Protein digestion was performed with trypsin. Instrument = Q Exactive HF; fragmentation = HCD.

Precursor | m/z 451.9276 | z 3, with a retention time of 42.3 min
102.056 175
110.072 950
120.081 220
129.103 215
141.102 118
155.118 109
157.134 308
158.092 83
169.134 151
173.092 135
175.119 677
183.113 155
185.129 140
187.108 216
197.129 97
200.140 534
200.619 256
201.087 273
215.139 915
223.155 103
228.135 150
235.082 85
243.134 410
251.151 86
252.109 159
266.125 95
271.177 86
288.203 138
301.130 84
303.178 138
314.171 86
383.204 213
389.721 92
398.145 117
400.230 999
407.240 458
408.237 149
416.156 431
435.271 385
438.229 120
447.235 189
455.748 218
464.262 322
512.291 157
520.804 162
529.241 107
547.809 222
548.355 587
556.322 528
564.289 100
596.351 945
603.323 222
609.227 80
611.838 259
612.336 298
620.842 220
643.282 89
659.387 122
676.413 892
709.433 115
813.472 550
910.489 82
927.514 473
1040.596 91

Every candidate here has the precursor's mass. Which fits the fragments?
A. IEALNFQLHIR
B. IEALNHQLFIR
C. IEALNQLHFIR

Answer: B

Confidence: 99%
Interpreted peaks: 175.12 = y_1; 288.20 = y_2; 435.27 = y_3; 548.36 = y_4; 676.41 = y_5; 813.47 = y_6; 407.24 = y_6^2; 927.51 = y_7; 464.26 = y_7^2; 1040.60 = y_8; 520.80 = y_8^2; 556.32 = y_9^2; 620.84 = y_10^2; 243.13 = b_2; 314.17 = b_3; 158.09 = y_1-NH3; 271.18 = y_2-NH3; 659.39 = y_5-NH3; 910.49 = y_7-NH3; 455.75 = y_7-NH3^2; 512.29 = y_8-NH3^2; 547.81 = y_9-NH3^2; 611.84 = y_10-H2O^2; 612.34 = y_10-NH3^2; 215.14 = a_2; 157.13 = int AL-CO; 173.09 = int EA-CO; 185.13 = int AL; 200.14 = int LN-CO; 201.09 = int EA; 228.14 = int LN; 252.11 = int NH; 266.13 = int HQ; 102.06 = imm(E); 110.07 = imm(H); 120.08 = imm(F)